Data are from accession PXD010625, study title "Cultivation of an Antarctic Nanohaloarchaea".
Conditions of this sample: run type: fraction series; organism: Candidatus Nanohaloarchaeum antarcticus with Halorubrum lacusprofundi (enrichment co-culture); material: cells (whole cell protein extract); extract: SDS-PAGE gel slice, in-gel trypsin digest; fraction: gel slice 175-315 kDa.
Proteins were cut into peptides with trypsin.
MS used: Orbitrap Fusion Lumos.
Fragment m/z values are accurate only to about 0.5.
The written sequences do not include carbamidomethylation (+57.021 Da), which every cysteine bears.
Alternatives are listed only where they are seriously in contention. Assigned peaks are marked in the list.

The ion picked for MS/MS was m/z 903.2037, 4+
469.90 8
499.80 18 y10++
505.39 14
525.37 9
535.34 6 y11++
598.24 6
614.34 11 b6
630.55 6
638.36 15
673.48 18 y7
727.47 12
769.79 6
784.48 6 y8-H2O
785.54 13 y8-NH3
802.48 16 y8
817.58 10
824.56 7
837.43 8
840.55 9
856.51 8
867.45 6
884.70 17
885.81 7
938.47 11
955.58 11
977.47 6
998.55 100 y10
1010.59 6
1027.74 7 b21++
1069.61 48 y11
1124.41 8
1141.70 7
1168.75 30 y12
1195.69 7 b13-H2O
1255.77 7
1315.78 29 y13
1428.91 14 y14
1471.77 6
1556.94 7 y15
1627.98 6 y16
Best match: SVPTDNADLGATALDSEPEVAQLFVAPVEGAGLAER, fairly confident
Mods: none; Precursor error: +0.3 ppm; Intensity explained: 61%; Cleavages seen: 10 of 35; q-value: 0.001; Residues the ladder does not order: S1-N6, A7-V20, P27-V28, G30-R36